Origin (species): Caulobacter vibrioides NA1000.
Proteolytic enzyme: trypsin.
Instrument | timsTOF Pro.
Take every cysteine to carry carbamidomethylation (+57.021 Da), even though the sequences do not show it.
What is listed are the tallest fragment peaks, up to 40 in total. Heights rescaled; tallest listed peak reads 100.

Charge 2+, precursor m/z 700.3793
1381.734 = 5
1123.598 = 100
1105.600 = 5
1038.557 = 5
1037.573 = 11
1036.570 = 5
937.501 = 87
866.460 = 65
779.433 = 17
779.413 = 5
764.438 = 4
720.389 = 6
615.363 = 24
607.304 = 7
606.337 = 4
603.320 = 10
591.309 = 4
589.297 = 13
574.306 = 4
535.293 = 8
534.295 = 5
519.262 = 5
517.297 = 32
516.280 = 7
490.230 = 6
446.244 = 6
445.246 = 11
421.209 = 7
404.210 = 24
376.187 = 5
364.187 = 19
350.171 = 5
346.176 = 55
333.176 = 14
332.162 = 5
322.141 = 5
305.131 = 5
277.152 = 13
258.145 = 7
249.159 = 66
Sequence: YISVASYVLAGEK
Reliability: 99%
Molecular formula: C65H102N14O20
Calculated monoisotopic mass: 1398.7395 Da
Precursor error: +3.3 ppm
Matched intensity: 82%
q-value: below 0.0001
Source protein: PTS system, IIA component (CCNA_00240, A0A0H3C6B5)
Organism: Caulobacter vibrioides
Order taken from the database: Y1-I2, Y7-V8, G11-K13
Assignments:
* 1123.598 = y11
* 937.501 = y9
* 249.159 = a2
* 866.460 = y8
* 346.176 = b3-H2O
* 517.297 = y5
* 404.210 = y4
* 364.187 = b3
* 779.433 = y7
* 333.176 = y3
* 277.152 = b2
* 445.246 = b4-H2O
* 603.320 = b6-H2O
* 421.209 = internal VASY
* 258.145 = y2-H2O
* 516.280 = b5-H2O
* 350.171 = internal SYV
* 1105.600 = y11-H2O
* 1036.570 = y10
* 332.162 = internal SYV-H2O
* 534.295 = b5
* 322.141 = internal ASY